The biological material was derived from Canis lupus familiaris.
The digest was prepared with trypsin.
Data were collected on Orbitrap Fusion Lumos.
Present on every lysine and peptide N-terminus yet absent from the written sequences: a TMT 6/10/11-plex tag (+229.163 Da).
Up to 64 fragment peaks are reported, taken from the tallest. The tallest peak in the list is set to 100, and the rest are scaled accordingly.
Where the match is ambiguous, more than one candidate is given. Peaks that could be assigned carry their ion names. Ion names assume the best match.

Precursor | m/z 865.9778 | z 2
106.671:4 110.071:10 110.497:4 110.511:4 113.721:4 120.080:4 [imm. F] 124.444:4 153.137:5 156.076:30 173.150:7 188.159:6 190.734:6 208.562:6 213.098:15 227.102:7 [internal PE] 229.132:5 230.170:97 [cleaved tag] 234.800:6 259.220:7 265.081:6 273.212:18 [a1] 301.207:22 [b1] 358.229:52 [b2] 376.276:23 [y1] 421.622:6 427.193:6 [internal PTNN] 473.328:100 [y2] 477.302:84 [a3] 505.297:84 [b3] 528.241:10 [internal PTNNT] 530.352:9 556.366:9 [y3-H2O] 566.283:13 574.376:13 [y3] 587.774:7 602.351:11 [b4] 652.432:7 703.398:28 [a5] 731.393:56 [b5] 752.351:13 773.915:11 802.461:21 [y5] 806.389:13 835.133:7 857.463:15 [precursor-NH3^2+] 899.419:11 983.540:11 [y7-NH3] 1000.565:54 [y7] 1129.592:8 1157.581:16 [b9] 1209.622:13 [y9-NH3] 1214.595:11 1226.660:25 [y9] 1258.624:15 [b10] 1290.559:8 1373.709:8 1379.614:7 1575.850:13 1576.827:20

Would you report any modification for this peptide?
None to report.

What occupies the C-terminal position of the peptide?
K (lysine).

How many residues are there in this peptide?
It contains 12 residues.

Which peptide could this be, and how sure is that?
AGFPEPTNNTPK, probability 99%